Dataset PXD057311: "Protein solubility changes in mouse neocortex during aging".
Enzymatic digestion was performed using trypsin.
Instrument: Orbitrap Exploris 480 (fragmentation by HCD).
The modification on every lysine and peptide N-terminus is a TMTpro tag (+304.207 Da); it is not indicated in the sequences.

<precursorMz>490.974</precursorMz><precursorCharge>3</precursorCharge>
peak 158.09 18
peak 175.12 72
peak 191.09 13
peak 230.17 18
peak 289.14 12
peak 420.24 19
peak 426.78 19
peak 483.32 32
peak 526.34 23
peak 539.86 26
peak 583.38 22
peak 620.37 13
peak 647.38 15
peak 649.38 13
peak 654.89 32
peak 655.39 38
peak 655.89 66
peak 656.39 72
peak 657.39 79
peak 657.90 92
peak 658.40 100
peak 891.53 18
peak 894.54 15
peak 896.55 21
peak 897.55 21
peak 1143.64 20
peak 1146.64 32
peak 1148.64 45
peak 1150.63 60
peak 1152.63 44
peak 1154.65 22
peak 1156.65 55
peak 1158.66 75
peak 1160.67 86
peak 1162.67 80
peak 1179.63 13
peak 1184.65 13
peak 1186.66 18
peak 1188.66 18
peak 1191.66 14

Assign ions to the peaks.
158.09 y1-NH3; 175.12 y1; 289.14 y2-NH3; 420.24 b1; 426.78 b2++; 483.32 b3++; 526.34 y6++; 539.86 b4++; 583.38 b5++

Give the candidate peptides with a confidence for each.
DKLLSMR
P(correct): 0.99
Runners-up: nothing close

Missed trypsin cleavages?
Missed cleavages: 1; C-terminal to K2.